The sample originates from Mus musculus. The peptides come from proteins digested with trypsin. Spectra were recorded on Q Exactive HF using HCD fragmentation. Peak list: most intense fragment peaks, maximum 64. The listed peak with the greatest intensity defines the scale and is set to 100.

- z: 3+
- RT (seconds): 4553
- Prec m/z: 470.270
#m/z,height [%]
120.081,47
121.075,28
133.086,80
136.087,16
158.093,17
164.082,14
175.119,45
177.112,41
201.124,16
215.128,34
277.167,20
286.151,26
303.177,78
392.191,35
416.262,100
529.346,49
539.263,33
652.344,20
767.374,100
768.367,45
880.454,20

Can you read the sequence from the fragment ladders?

The precursor's neutral mass is 1407.788 Da, given m/z 470.270 and charge 3+.

The y-ion series, read from the C-terminus, with a start of 19.018 (water plus a proton):
y1 175.119: +156.101 = R
y? 303.177: +128.058 = a gap consistent with Q, or A + G
y? 416.262: +113.085 = L/I
y? 529.346: +113.084 = L/I
Intact peptide (MH+) less the final y ion: 879.45 = a stretch of undetermined residues

b fragments, read from the N-terminus, starting with one proton (1.007):
b1 164.082: +163.075 = a mass that would fit Y
b2 277.167: +113.085 = L/I
b3 392.191: +115.024 = D
b4 539.263: +147.072 = F
b5 652.344: +113.081 = L/I
b6 767.374: +115.030 = D
b7 880.454: +113.080 = L/I

Together the steps give [163.075]LDFLDLLL[128.058]R, with each open stretch written as its mass. Mass does not tell L from I, so L stands for either.

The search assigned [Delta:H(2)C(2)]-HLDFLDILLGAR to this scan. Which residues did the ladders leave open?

[Delta:H(2)C(2)]-H weighs 163.075, for the gap of 163.075.
GA weighs 128.059, for the gap of 128.058.
Its calculated mass is 1407.787 Da, and the precursor gives 1407.788.

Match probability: 85%
Assignments: {"y1+": 175.119, "y3+": 303.177, "y4+": 416.262, "y5+": 529.346, "b1+": 164.082, "b2+": 277.167, "b3+": 392.191, "b4+": 539.263, "b5+": 652.344, "b6+": 767.374, "b7+": 880.454, "y1-NH3+": 158.093, "y3-NH3+": 286.151, "a1+": 136.087, "immonium F": 120.081}